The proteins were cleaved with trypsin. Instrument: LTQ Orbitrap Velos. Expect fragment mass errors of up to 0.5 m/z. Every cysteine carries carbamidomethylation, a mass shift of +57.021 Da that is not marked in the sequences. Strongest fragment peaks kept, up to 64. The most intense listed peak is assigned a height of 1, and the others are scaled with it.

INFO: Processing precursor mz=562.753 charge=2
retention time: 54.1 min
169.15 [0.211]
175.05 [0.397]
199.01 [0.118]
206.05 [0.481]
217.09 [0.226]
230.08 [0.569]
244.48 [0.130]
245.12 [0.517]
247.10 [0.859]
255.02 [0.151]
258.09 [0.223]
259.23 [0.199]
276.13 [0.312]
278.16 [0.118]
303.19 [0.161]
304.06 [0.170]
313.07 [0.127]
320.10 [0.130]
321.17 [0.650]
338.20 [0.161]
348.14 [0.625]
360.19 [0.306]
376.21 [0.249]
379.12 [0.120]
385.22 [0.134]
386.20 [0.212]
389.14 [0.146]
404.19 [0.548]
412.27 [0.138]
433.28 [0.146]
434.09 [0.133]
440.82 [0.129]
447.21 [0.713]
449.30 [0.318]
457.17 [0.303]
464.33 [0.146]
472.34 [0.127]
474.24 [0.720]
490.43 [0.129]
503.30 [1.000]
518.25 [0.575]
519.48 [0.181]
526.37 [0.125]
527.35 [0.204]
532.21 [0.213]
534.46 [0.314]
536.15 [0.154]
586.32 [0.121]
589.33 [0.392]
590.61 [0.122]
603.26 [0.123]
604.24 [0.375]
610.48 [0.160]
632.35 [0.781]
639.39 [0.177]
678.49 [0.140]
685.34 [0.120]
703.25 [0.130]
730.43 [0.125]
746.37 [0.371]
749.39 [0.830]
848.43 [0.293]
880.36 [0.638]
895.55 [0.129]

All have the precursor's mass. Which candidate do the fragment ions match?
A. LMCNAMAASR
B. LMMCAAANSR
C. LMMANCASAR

Candidate B. A count of matched b and y ions gives 9 for A, 12 for B and 9 for C.

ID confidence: 0.90
Peaks accounted for: y1 175.05; y4 447.21; y5 518.25; y6 589.33; y7 749.39; y8 880.36; y8++ 440.82; b2 245.12; b4 536.15; a2 217.09; a3 348.14; y3 or b3 376.21